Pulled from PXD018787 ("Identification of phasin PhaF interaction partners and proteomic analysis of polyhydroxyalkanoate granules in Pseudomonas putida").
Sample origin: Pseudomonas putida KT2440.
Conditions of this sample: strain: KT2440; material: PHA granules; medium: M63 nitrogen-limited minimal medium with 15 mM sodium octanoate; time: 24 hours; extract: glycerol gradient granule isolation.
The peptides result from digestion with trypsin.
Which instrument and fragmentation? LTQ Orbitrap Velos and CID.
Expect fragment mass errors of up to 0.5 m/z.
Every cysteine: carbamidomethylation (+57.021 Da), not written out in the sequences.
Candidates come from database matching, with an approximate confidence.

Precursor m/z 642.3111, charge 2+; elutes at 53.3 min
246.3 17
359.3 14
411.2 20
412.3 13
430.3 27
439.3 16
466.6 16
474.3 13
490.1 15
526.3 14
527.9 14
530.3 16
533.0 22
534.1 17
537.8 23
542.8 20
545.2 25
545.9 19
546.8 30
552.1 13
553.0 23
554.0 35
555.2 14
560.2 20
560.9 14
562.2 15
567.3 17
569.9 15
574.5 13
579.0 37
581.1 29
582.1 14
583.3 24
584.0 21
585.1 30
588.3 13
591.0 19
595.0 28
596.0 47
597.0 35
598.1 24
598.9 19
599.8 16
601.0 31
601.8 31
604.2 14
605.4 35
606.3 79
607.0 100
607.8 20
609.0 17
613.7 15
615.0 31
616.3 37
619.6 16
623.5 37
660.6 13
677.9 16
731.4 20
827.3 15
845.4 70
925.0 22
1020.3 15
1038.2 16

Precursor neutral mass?
1282.608 Da, from (m/z − 1.00728) × 2.

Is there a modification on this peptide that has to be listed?
Yes, the peptide has cyclisation to pyroglutamate on the N-terminus.

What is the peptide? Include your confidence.
(pyro)-QLDVNDGEALAR
How sure: firm

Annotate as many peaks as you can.
y8 at 845.4 | y6 at 616.3 | y4 at 430.3 | b5 at 553.0 | y7 at 731.4 | a4 at 411.2 | y2 at 246.3 | b4 at 439.3 | y10^2 at 530.3 | b10-H2O at 1020.3 | y3 at 359.3

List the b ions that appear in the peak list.
b4 and b5.

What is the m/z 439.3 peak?
At m/z 439.3: b4, corresponding to the first 4 residues (QLDV), charge 1+.

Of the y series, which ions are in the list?
y2, y3, y4, y6, y7, y8 and y10.